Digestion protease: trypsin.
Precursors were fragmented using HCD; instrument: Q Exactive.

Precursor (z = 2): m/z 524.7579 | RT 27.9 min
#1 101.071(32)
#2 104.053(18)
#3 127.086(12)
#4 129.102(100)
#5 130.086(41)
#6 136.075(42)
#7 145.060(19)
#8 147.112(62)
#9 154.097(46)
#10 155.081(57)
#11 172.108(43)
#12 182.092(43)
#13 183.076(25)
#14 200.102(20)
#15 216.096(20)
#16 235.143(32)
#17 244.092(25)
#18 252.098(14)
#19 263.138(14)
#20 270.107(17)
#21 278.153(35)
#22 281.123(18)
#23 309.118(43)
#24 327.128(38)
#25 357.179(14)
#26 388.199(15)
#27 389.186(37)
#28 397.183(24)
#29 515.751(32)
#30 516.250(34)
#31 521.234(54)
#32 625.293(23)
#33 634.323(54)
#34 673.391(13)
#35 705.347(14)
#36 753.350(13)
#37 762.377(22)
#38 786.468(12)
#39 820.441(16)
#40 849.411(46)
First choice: QASGALDQMK
Certainty: 99%
Modified residues: none; Error: -0.6 ppm; Share of listed intensity explained: 73%
Ions assigned: 147.112 = y1; 278.153 = y2; 521.234 = y4; 634.323 = y5; 705.347 = y6; 762.377 = y7; 849.411 = y8; 200.102 = b2; 129.102 = y1-H2O; 130.086 = y1-NH3; 388.199 = y3-H2O; 389.186 = y3-NH3; 182.092 = b2-H2O; 183.076 = b2-NH3; 270.107 = b3-NH3; 327.128 = b4-NH3; 397.183 = b5-H2O; 625.293 = b7-H2O; 753.350 = b8-H2O; 101.071 = a1; 172.108 = a2; 515.751 = precursor-H2O²⁺; 516.250 = precursor-NH3²⁺; 145.060 = int. SG; 216.096 = int. ASG; 244.092 = int. DQ; 104.053 = imm M